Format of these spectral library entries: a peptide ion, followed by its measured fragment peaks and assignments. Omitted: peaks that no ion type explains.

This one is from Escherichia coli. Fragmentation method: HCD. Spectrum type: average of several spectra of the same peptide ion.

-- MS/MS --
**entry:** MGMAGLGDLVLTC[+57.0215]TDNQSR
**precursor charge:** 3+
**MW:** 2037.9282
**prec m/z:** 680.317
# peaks
175.119	0.443 (y1)
189.069	0.284 (b2)
228.134	1.000 (int. GLG)
262.151	0.110 (y2)
320.109	0.194 (b3)
504.252	0.602 (y4)
619.279	0.457 (y5)
720.326	0.677 (y6)
733.299	0.333 (b8)
846.382	0.270 (b9)
880.357	0.779 (y7)
945.451	0.262 (b10)
981.404	0.912 (y8)
1076.476	0.163 (y9-H2O)
1094.491	0.478 (y9)
Estimated confidence: 99%

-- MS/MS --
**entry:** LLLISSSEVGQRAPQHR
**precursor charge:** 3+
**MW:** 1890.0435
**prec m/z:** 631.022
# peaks
175.120	0.249 (y1)
199.182	0.561 (a2)
227.177	0.554 (b2)
340.262	0.173 (b3)
363.180	0.045 (int. PQH)
524.794	0.053 (y9++)
632.832	0.069 (y11++)
676.351	0.167 (y12++)
711.349	0.056 (y13-NH3++)
719.866	1.000 (y13++)
776.408	0.684 (y14++)
824.438	0.056 (y15-NH3++)
832.951	0.871 (y15++)
889.490	0.078 (y16++)
Estimated confidence: 99%